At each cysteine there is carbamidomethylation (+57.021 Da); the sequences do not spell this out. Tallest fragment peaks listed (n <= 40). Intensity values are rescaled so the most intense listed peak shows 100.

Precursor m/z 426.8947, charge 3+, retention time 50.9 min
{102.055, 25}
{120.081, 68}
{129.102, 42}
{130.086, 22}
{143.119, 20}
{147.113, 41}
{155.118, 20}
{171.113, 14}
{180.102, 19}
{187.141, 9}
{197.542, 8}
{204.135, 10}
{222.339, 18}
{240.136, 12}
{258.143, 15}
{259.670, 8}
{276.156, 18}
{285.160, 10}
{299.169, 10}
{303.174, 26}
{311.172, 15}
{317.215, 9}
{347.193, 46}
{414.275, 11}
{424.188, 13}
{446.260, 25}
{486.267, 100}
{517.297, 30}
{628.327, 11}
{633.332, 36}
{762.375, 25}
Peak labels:
mz,ion
102.06,imm E
120.08,imm F
129.10,y1-H2O
130.09,y1-NH3
143.12,internal AV-CO
147.11,y1
171.11,internal AV
258.14,y2-H2O
276.16,y2
347.19,y3
446.26,y4
486.27,b4
517.30,y5
628.33,y6-H2O
633.33,b5
762.38,b6
Matches:
  IRTDFEAVAEK, probability 99%
Modified residues: none; Share of listed intensity explained: 73%; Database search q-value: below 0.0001; Source protein: Serine--tRNA ligase (serS, Q04M63); Protein positions: 7-17; Observed mass: 1277.662 Da

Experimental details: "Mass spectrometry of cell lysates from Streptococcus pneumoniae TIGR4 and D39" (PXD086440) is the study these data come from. The study's record names Streptococcus pneumoniae TIGR4 and Streptococcus pneumoniae D39. Sample details: strain: TIGR4; genotype: wild type; material: cell lysate; extract: size-exclusion fractions 4-5, >10 kDa, SDS-PAGE band. enzyme=trypsin. Instrument used: Q Exactive HF.